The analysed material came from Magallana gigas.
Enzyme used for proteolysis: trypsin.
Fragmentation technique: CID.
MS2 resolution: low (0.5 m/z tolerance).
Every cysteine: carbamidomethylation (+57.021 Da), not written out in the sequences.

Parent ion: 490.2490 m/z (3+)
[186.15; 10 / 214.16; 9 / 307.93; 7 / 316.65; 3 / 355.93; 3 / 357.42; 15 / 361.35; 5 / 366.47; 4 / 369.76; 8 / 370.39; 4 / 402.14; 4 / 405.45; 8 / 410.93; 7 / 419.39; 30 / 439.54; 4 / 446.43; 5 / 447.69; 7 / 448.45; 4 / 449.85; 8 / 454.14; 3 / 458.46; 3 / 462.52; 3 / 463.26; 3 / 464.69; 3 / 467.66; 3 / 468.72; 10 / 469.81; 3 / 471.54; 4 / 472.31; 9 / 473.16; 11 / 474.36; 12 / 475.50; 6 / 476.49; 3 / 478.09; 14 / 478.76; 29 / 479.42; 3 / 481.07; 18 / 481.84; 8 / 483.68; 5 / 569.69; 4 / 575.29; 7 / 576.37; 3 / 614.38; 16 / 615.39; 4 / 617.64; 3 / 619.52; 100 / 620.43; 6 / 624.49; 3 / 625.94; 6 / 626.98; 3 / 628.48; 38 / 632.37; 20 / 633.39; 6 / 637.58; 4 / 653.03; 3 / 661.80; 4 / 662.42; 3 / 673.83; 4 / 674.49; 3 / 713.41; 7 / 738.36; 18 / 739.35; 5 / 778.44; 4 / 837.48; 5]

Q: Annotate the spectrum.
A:
y5 474.36
y6 575.29
y7 632.37
y7(2+) 316.65
y13(2+) 628.48
b2 214.16
b7 738.36
b7(2+) 369.76
b8 837.48
b8(2+) 419.39
b9(2+) 447.69
b14(2+) 661.80
y7-H2O 614.38
y8-H2O(2+) 357.42
y13-H2O(2+) 619.52
a2 186.15
y6 M+1 576.37
y7-H2O M+1 615.39
y7 M+1 633.39
b7 M+1 739.35

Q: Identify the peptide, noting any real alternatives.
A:
1. NVVHCGAVGTGQAAK (0.99)